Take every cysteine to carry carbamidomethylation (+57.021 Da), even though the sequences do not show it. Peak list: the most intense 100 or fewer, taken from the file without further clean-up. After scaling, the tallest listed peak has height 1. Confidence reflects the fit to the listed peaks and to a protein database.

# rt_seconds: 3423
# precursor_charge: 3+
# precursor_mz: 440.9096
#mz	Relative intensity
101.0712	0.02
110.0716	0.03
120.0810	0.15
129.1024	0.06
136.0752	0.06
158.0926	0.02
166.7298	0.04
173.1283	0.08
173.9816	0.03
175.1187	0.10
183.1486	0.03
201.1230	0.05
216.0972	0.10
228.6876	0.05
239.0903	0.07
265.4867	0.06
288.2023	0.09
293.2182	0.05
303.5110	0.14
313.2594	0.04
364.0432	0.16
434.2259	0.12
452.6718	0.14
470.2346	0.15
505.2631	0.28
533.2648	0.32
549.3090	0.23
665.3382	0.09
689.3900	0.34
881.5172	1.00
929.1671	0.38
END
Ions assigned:
434.2259: y4+
505.2631: y5+
689.3900: y7+
201.1230: b2+
533.2648: b5+
129.1024: y1-H2O+
173.1283: a2+
120.0810: F immonium
Ranking: {"TVANFVALATGEK": "90%"}
Molecular formula: C59H97N15O19; Precursor mass error: -1.2 ppm; Intensity explained: 31%; Backbone bonds with an ion: 5 of 12

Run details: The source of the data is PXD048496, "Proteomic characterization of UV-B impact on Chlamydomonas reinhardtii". The sample under study is from Chlamydomonas reinhardtii. The sample: material: cells, membrane-enriched pellet; treatment: control (UV-B blocked); time: 16 h; medium: High Salt Medium. Protein cleavage by trypsin. The data come from Q Exactive HF.